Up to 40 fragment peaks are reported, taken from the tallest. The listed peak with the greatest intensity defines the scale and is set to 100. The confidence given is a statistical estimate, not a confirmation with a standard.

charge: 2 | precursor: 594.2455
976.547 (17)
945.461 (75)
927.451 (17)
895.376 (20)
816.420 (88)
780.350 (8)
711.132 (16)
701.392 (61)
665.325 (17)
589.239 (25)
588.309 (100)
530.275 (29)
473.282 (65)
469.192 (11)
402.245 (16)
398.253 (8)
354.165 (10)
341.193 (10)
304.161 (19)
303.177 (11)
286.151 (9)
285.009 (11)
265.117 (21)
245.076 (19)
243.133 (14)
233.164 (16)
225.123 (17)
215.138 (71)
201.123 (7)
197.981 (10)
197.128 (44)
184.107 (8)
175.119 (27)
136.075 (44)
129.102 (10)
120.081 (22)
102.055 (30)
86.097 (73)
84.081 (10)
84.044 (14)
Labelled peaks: 175.12 = y1 +R; 304.16 = y2 +E; 665.33 = y5 +FVD; 780.35 = y6 +D; 895.38 = y7 +D; 286.15 = y2-H2O; 265.12 = a2; 84.04 = Imm-E-H2O; 102.06 = Imm-E; 120.08 = Imm-F; 136.08 = Imm-Y
Proposed sequence: YEDDFVDER (prob. 0.99)
Mods: none
Chemical formula: C51H70N12O21
Error: -1.2 ppm
Share of listed intensity explained: 21%
Cleavages seen: 5 of 8
From protein: Sorting nexin, putative (A0A3Q0KSM7)
Location: 256-264
Organism: Schistosoma mansoni
Neutral mass: 1186.476 Da
Likely interfering peptide: ELEDIDAVQR [z=2] - 243.13 = b2; 303.18 = y2; 402.25 = y3; 473.28 = y4; 588.31 = y5; 701.39 = y6; 816.42 = y7; 945.46 = y8

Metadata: Taxonomy: Schistosoma mansoni. The enzyme used for digestion was trypsin. Run on Q Exactive HF.